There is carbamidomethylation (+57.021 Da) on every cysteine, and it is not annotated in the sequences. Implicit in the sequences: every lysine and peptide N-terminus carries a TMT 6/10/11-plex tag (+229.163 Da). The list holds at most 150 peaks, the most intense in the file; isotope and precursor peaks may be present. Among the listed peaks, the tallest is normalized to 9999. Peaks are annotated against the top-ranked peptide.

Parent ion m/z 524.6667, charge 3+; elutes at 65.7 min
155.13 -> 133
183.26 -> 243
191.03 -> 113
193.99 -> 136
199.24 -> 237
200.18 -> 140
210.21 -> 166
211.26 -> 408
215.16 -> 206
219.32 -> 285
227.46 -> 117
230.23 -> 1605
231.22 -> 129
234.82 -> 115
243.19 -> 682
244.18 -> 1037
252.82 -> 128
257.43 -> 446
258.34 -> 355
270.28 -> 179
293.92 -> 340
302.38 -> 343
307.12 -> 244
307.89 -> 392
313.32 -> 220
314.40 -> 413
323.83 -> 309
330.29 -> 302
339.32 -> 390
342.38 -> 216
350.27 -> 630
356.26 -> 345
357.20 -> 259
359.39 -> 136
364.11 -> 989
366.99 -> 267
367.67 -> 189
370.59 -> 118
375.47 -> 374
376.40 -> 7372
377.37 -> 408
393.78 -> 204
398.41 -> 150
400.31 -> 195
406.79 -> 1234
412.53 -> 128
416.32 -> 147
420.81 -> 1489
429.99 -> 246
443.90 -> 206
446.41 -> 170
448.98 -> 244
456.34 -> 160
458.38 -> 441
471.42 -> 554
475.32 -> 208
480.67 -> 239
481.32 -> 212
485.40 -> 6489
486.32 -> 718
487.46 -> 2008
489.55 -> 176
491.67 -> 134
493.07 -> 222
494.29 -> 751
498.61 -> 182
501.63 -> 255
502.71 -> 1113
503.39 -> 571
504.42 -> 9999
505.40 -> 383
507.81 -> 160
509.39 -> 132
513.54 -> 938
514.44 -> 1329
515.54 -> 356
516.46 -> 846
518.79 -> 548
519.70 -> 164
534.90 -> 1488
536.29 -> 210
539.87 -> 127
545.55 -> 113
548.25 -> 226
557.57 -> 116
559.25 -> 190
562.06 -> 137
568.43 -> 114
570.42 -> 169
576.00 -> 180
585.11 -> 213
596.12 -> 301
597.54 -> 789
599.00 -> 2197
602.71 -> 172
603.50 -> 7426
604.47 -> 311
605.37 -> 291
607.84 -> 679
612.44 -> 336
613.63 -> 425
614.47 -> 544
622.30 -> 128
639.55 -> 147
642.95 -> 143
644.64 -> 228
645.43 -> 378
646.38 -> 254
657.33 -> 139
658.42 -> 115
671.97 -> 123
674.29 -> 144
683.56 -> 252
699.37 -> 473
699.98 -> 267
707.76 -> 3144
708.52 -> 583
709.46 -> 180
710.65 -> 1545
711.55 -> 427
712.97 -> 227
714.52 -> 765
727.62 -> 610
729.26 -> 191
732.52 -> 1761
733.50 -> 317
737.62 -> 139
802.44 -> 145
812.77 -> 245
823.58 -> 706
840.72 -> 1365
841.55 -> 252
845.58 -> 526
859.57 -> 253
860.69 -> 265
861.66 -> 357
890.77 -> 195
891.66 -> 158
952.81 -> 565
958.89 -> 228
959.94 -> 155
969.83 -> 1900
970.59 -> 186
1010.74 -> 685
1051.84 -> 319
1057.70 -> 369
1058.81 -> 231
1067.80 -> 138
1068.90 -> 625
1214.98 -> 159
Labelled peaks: 364.11 -> b4^2; 376.40 -> y1; 377.37 -> y1 iso1; 420.81 -> b5^2; 487.46 -> y2-H2O; 599.00 -> b8^2; 727.62 -> b4; 732.52 -> y4; 733.50 -> y4 iso1; 840.72 -> b5; 841.55 -> b5 iso1; 845.58 -> y5
Top candidate: DRLILINEK
Probability: 90%
Formula: C65[13C]8H128N16[15N]2O19; Monoisotopic mass: 1570.9812 Da; Mass error: -1.9 ppm; Backbone bonds with an ion: 3 of 8; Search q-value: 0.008; From protein: Protein KIBRA (Wwc1, Q5SXA9); Protein positions: 339-347; Stretches of unproven order: D1-I4, I6-E8

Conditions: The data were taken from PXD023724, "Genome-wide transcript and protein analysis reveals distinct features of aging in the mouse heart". The sample under study is from Mus musculus. Conditions of this sample: strain: Diversity Outbred; material: heart; mixed in run: 10 mice of ages 6, 12 and 18 months, both sexes. The protein sample was treated with trypsin for digestion. Instrument used: Orbitrap Fusion. Fragmentation used: CID. Low-resolution MS/MS; allow 0.5 m/z on fragment masses.